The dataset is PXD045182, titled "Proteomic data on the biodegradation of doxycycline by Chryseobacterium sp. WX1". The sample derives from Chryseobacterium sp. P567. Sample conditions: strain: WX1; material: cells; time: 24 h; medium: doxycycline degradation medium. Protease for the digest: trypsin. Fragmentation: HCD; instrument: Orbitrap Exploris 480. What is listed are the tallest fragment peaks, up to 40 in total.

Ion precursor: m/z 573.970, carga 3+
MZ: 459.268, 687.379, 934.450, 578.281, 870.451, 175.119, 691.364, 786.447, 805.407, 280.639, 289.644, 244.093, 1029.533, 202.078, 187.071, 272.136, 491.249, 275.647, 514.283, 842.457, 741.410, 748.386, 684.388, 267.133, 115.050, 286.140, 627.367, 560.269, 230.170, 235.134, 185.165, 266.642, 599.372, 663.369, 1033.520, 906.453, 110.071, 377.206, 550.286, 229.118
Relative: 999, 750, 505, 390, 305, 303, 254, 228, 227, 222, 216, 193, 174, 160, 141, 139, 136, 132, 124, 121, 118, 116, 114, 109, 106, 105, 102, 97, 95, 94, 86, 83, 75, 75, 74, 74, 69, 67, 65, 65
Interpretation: [+229.1629]-M[+15.9949]NSLGGEVLDGLNR
How sure: high, 99%
Chemical formula: C68[13C]4H123N20[15N]O25S
Calculated mass: 1718.8824 Da
Measured neutral mass: 1718.888 Da
Order not fixed by the main ion series: L9-D10, G11-N13
Fragment ions: 115.050 int(GG), 175.119 y1, 187.071 int(GE), 229.118 int(EV), 230.170 whole tag, 244.093 int(GGE), 272.136 y2-17, 286.140 int(GEV), 377.206 b1, 459.268 y4, 491.249 b2, 514.283 b3-64, 550.286 a3, 560.269 b3-18, 578.281 b3, 627.367 b4-64, 663.369 a4, 684.388 b5-64, 687.379 y6, 691.364 b4, 741.410 b6-64, 748.386 b5, 786.447 y7, 805.407 b6, 870.451 b7-64, 906.453 a7, 934.450 b7, 1029.533 y10, 1033.520 b8